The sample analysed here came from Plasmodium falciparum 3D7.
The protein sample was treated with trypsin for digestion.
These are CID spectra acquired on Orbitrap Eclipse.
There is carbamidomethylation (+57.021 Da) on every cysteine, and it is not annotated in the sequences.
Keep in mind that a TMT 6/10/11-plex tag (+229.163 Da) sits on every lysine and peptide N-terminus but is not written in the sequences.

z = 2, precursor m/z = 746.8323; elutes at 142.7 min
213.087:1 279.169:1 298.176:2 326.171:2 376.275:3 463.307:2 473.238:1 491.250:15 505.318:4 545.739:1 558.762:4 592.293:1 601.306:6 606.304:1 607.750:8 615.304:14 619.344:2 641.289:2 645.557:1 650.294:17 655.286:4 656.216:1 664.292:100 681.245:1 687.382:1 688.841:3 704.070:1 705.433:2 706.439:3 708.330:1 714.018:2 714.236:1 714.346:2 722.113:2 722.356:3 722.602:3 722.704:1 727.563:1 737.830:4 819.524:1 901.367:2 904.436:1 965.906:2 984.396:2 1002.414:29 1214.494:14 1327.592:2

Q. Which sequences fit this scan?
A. NQFS(ph)DTPDIF (0.99)

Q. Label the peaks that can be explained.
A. y2+ (279.169) | y4+ (491.250) | y5+ (592.293) | b3+ (619.344) | b5+ (901.367) | b6+ (1002.414) | b8+ (1214.494) | b9+ (1327.592) | y4-H2O+ (473.238) | b6-H3PO4+ (904.436) | b6-H2O+ (984.396) | p-H2O++ (737.830) | internal PDI (326.171)

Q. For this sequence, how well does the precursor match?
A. Referenced to the computed m/z of 746.8316, the error is +1.0 ppm.

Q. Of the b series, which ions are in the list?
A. b3, b5, b6, b8 and b9.

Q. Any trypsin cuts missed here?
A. No site was missed.